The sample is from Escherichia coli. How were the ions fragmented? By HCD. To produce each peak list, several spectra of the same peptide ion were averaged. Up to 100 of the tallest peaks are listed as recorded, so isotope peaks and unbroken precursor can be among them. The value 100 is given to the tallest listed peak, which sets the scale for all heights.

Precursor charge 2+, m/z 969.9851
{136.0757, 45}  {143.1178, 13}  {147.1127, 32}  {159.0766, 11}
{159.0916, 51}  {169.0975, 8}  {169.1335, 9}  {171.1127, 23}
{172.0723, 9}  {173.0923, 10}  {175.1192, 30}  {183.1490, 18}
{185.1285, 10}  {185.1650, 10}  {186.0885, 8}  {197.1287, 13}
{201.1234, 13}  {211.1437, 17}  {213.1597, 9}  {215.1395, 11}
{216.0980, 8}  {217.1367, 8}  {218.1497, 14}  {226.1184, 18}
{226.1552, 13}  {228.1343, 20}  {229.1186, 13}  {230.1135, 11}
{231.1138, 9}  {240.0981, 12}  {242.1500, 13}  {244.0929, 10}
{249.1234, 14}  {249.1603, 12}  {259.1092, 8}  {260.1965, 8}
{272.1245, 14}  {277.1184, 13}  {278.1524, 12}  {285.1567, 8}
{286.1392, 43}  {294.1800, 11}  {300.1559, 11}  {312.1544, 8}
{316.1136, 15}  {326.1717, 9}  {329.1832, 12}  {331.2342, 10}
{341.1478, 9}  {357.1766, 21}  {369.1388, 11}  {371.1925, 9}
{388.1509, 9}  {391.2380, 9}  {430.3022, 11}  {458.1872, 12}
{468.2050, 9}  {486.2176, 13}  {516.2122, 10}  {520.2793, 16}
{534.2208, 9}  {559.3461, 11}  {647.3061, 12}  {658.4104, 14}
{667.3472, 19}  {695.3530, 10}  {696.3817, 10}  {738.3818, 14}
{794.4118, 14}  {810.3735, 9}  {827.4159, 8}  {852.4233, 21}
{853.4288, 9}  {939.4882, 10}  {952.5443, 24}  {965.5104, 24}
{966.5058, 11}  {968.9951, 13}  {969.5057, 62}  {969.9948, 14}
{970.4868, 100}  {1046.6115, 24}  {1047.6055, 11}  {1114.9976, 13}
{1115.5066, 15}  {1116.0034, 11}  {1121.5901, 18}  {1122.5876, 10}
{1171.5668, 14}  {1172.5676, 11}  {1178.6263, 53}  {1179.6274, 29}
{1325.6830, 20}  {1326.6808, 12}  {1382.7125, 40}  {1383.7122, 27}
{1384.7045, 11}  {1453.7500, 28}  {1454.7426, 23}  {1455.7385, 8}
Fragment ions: 147.1127 -> y1 +K; 278.1524 -> y2 +M; 391.2380 -> y3 +L; 520.2793 -> y4 +E; 667.3472 -> y5 +F; 738.3818 -> y6 +A; 852.4233 -> y7 +N; 965.5104 -> y8 +L; 1121.5901 -> y10 +GV; 1178.6263 -> y11 +G; 1325.6830 -> y12 +F; 1382.7125 -> y13 +G; 1453.7500 -> y14 +A; 827.4159 -> y16++ +AE; 171.1127 -> b2 +VA; 286.1392 -> b3 +D; 357.1766 -> b4 +A; 486.2176 -> b5 +E; 468.2050 -> b5-H2O; 143.1178 -> a2; 329.1832 -> a4; 969.9948 -> precursor++; 272.1245 -> AEA internal; 316.1136 -> DAE internal; 853.4288 -> y7 M+1; 966.5058 -> y8 M+1; 1122.5876 -> y10 M+1; 1179.6274 -> y11 M+1; 1326.6808 -> y12 M+1; 1383.7122 -> y13 M+1; 1384.7045 -> y13 M+2; 1454.7426 -> y14 M+1; 1455.7385 -> y14 M+2
Proposed peptide: VADAEAGFGGVLNAFELMK (99%)
Modified residues: none
Cleavages seen: 16 of 18
Source protein: Isocitrate lyase (aceA, P0A9G6)
Order not fixed by the main ion series: V1-A2, G10-V11